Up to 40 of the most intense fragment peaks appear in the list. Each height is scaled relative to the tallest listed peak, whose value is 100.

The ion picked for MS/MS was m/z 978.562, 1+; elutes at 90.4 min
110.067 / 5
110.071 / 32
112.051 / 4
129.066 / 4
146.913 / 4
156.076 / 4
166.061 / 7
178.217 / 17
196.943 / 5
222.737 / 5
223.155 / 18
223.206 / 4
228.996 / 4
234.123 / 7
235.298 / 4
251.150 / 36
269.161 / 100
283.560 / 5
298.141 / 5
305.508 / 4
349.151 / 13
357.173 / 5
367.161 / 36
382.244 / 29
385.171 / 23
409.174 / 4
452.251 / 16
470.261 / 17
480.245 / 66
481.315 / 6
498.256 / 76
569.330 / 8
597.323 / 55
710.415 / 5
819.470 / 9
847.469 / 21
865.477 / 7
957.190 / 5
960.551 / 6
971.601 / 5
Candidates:
1. [Gln->pyro-Glu]-QVSSLVLHI | 99%
Chemical formula: C45H75N11O13
Monoisotopic mass: 977.5546 Da
Explained intensity: 77%
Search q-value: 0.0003
Protein: Ras GTPase-activating protein 1 (RASA1, P20936)
Taxon: Homo sapiens
Stretches of unproven order: Q1-S3
What each peak is: {"y2": 269.161, "b5": 498.256, "b5-18": 480.245, "b6": 597.323, "b4-18": 367.161, "y2-18": 251.150, "H immonium": 110.071, "y3": 382.244, "b4": 385.171, "b8": 847.469, "a5": 470.261, "a8": 819.470, "a6": 569.330, "precursor-18": 960.551, "y4": 481.315, "b3": 298.141, "b7": 710.415}

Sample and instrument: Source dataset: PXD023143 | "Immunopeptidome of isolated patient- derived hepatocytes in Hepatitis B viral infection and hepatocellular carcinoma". Sample from Homo sapiens. Experimental condition: extract: HLA-I bound peptides (immunoprecipitation). No protease was added before measurement. Acquisition details: instrument Orbitrap Fusion Lumos, fragmentation HCD.